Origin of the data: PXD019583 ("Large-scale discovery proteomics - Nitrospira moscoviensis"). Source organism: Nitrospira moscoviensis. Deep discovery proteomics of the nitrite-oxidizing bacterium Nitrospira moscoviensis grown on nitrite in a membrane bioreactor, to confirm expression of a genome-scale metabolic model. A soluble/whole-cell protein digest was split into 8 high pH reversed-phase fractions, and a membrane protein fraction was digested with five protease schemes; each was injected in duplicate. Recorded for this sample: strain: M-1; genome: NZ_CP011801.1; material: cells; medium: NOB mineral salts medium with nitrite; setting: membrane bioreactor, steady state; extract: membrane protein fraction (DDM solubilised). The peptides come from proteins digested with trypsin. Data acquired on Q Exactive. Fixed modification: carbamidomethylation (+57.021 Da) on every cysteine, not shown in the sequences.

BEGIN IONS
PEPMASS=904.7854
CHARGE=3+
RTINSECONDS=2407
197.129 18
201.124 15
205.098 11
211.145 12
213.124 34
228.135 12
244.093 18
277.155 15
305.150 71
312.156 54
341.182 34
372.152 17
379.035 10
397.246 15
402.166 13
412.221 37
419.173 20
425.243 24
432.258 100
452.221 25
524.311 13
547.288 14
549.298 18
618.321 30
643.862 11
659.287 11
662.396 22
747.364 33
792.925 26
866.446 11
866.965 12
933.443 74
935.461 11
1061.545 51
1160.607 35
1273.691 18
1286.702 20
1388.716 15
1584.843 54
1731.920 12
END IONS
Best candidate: (fo)-YLFGTNEQFPVDIVKWEADGSIR
Chance of being right: 0.85
Modifications: formylation on the N-terminus | Formula: C125H182N30O38 | Calculated mass: 2711.3231 Da | Precursor mass error: +4.1 ppm | Explained intensity: 71% | Bonds covered: 13 of 22 | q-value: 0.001 | Protein: Putative Nitrite oxidoreductase, cytochrome c containing membrane subunit (NITMOv2_3640, A0A0K2GHE3) | Order taken from the database: Y1-L2, G4-Q8, P10-V11, G20-R23
Fragment annotation:
int PV: 197.129
int SI: 201.124
int FG: 205.098
int NE: 244.093
a_2+: 277.155
b_2+: 305.150
int PVD: 312.156
int NEQ: 372.152
int PVDI: 425.243
y_4+: 432.258
b_3+: 452.221
int PVDIV: 524.311
y_5+: 547.288
y_6+: 618.321
y_7+: 747.364
y_14++: 792.925
y_8+: 933.443
y_9+: 1061.545
y_10+: 1160.607
y_11+: 1273.691
y_12+: 1388.716
y_14+: 1584.843
y_15+: 1731.920